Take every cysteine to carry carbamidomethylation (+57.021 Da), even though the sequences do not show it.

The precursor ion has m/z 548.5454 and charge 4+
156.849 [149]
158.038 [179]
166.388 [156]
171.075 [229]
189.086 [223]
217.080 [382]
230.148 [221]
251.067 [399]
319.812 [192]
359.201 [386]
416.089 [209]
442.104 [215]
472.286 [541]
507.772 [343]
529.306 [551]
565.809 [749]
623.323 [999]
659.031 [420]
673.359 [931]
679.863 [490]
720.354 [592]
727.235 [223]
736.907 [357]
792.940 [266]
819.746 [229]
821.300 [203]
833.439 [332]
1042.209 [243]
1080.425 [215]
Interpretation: TDFDKLIIDVETKNSISPR
Confidence in the match: almost certain, 99%
Chemical formula: C96H159N25O33
Calculated monoisotopic mass: 2190.1532 Da
Intensity explained: 61%
Bond coverage: 9 of 18
Protein: DNA-directed RNA polymerase subunit alpha (rpoA, A0QSL8)
Protein positions: 187-205
Taxon: Mycolicibacterium smegmatis
Annotated peaks: a2 = 189.086; b2 = 217.080; int(TK) = 230.148; y3 = 359.201; y4 = 472.286; y10²⁺ = 565.809; y11²⁺ = 623.323; y17³⁺ = 659.031; y6 = 673.359; y12²⁺ = 679.863; b6 = 720.354; y14²⁺ = 792.940; b7 = 833.439

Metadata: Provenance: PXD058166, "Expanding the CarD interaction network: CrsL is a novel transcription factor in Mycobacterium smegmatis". Organism(s): Mycolicibacterium smegmatis. Conditions of this sample: material: cells; genotype: wild type (untagged); time: exponential phase (6 h); medium: Middlebrook 7H9 with 0.2% glycerol and 0.05% Tween 80; extract: anti-FLAG immunoprecipitation eluate. The digesting enzyme was trypsin. The measurements used Orbitrap Fusion Lumos as the mass spectrometer and HCD for fragmentation.